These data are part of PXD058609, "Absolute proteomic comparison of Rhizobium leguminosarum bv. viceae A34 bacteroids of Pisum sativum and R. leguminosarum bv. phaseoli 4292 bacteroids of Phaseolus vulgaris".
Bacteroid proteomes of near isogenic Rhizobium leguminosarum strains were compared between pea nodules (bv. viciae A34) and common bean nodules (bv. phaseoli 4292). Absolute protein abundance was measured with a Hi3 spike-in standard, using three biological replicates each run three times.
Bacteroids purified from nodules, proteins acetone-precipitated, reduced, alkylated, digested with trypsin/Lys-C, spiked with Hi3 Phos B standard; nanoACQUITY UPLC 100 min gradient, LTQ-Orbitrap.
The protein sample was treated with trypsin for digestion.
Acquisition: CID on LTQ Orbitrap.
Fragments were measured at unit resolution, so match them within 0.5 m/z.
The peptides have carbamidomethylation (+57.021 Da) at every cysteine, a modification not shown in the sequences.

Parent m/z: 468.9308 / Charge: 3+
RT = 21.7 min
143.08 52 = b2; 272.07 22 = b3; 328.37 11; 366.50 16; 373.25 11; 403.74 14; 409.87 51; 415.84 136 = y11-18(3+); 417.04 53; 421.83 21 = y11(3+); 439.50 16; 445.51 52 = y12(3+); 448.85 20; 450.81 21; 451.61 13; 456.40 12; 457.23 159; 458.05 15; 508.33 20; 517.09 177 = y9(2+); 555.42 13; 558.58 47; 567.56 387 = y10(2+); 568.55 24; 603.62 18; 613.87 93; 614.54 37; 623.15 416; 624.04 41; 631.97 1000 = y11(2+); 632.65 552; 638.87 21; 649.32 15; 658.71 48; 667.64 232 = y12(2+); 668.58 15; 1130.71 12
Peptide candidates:
  AAETTVTKEQAKK (99%)
Formula: C59H105N17O22
Bond coverage: 4 of 12
Taxon: Rhizobium leguminosarum
Precursor neutral mass: 1403.771 Da
Residues whose order the peaks leave open: T5-K13